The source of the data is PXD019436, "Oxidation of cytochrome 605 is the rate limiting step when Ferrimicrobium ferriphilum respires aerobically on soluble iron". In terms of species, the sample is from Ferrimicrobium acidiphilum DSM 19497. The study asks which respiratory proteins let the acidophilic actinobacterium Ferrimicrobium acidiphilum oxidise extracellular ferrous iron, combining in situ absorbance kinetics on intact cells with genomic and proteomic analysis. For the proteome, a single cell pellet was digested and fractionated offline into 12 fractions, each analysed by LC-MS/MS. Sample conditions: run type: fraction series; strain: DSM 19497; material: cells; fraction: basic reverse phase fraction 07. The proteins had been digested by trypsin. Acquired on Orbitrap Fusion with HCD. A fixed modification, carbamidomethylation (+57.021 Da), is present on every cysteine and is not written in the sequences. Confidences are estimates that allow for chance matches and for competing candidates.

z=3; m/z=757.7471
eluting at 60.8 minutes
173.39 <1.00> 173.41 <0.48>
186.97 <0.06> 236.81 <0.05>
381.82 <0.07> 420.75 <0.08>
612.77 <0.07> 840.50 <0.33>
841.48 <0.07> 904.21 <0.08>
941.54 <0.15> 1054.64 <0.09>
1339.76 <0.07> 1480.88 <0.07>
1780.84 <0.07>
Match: DVDSIVATMATLLTPVDVAAIR
Match confidence: weak, 60%
Other candidates: none found
Assignments: {"420.75": "y8++", "840.50": "y8", "941.54": "y9", "1054.64": "y10"}